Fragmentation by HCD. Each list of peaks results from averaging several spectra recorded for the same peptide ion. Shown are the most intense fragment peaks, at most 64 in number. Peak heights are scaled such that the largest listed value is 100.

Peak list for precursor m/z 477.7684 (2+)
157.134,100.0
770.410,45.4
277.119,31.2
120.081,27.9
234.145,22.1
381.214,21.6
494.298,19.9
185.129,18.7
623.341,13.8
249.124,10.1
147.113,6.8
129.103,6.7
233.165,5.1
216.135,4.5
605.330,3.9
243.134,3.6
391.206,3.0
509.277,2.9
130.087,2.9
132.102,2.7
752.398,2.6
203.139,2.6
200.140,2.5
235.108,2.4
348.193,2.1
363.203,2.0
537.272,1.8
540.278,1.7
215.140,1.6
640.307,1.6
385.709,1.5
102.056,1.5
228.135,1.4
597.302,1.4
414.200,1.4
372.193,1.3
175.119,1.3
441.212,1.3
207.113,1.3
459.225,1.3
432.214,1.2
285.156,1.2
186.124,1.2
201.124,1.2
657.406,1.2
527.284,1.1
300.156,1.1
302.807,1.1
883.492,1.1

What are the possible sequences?
1) AIFELFSK - high, 99%

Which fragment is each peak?
102.056: Imm-E; 120.081: Imm-F; 129.103: y1-H2O; 130.087: y1-NH3; 147.113: y1; 157.134: a2; 185.129: b2; 207.113: int(FS-CO); 215.140: int(EL-CO); 216.135: y2-H2O; 234.145: y2; 235.108: int(FS); 243.134: int(EL); 249.124: int(FE-CO); 277.119: int(FE); 348.193: int(LFS); 363.203: y3-H2O; 381.214: y3; 385.709: y6 2+; 494.298: y4; 537.272: int(FELF); 605.330: y5-H2O; 623.341: y5; 752.398: y6-H2O; 770.410: y6; 883.492: y7

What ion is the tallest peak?
The signal at m/z 157.134 is annotated a2: the first 2 residues (AI), charge 1+, minus CO.